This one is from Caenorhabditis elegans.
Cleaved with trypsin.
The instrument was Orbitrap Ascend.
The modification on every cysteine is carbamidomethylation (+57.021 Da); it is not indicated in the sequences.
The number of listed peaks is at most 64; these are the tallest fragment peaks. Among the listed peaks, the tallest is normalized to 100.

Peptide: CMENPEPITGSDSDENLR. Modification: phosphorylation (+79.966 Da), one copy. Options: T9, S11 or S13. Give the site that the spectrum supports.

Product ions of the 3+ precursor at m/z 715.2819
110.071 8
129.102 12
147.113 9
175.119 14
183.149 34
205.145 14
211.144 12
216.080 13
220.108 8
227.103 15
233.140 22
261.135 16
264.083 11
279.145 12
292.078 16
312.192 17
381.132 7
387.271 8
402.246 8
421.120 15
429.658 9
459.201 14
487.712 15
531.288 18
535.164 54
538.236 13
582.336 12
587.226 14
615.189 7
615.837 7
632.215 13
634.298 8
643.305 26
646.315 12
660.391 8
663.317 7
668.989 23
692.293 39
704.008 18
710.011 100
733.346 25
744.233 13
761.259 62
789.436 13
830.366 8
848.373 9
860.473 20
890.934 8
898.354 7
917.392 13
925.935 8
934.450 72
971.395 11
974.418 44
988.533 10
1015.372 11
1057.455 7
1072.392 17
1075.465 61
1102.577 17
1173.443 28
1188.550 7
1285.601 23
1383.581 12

y8 at 1015.372 and y9 at 1072.392: consistent with S11, not with T9. What is seen for y6 at 733.346 and y7 at 848.373 fits S11 and does not fit S13. So it is S11: CMENPEPITGS[Phospho]DSDENLR.

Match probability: 0.98
Assignments: {"b6": 761.26, "y10-H3PO4": 1075.47, "b4": 535.16, "y9-H3PO4": 974.42, "y12++": 692.29, "int PI-CO": 183.15, "y10": 1173.44, "y12-H3PO4++": 643.31, "y6": 733.35, "y12-H3PO4": 1285.60, "y4": 531.29, "y9": 1072.39, "int PIT": 312.19, "b2": 292.08, "int PE": 227.10, "y9-H3PO4++": 487.71, "b3": 421.12, "y10++": 587.23, "y1": 175.12, "y8-H3PO4++": 459.20, "b6-NH3": 744.23, "y10-H3PO4++": 538.24, "b5": 632.22, "y8-H3PO4": 917.39, "y12": 1383.58, "y5": 646.32, "int PI": 211.14, "b8": 971.40, "a2": 264.08, "y8": 1015.37, "y7": 848.37, "y3": 402.25, "y7-H2O": 830.37, "y11-H3PO4": 1188.55, "b5-NH3": 615.19}